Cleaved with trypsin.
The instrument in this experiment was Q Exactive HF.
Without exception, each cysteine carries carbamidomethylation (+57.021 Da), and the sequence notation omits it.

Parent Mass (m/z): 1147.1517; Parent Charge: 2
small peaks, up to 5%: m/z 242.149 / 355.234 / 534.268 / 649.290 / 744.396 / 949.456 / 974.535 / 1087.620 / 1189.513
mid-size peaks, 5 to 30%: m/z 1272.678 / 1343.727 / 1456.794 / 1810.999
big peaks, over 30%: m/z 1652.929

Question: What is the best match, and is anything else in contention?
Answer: QILQSAPVLAGQLLLVDEVMR [99%]

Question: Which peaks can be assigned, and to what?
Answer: 242.149 b2 | 355.234 b3 | 534.268 y4 | 649.290 y5 | 974.535 y8 | 1087.620 y9 | 1272.678 y11 | 1343.727 y12 | 1456.794 y13 | 1652.929 y15 | 1810.999 y17

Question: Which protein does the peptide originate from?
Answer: T-complex protein 1 subunit zeta (PPAR00522_LOCUS15288, A0A7S0VF85, Polytomella parva), residues 505 to 525.

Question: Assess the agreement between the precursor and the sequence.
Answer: The error is +0.6 ppm, given a calculated m/z of 1147.1510.

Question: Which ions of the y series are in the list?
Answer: y4, y5, y8, y9, y11, y12, y13, y15 and y17.